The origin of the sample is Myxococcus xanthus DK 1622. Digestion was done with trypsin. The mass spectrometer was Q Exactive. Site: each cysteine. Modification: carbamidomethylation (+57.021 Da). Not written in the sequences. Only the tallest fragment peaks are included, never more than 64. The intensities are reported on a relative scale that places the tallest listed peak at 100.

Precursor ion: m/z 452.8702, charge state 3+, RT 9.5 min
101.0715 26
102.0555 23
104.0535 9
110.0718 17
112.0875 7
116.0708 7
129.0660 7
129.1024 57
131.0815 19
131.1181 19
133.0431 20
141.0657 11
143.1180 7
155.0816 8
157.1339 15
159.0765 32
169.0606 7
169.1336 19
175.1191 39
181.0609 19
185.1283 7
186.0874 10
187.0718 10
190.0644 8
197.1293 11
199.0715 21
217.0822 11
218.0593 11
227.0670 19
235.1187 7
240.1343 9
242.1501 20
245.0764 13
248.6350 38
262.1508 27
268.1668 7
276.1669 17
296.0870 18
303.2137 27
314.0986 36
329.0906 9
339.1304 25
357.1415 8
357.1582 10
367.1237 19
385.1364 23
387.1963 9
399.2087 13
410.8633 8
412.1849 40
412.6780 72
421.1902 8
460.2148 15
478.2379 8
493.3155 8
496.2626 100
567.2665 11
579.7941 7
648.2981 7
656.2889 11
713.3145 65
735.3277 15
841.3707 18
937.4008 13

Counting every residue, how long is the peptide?
The peptide is 12 residues long.

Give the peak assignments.
175.1191: y1
262.1508: y2
399.2087: y3
496.2626: y4
248.6350: y4(2+)
656.2889: y5
713.3145: y6
357.1582: y6(2+)
841.3707: y7
421.1902: y7(2+)
245.0764: b2
412.1849: y7-18(2+)
412.6780: y7-17(2+)
227.0670: b2-18
314.0986: b3-18
385.1364: b4-18
102.0555: a1
217.0822: a2
131.0815: internal SA-28
141.0657: internal SA-18
157.1339: internal AL-28
159.0765: internal SA
185.1283: internal AL
186.0874: internal QG
190.0644: internal GC-28
218.0593: internal GC
235.1187: internal PH
242.1501: internal LQ
101.0715: imm(Q)
110.0718: imm(H)
112.0875: imm(R-17)
133.0431: imm(C(cam))

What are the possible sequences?
1. EDSALQGCPHSR 99%

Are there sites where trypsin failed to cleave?
No missed cleavages.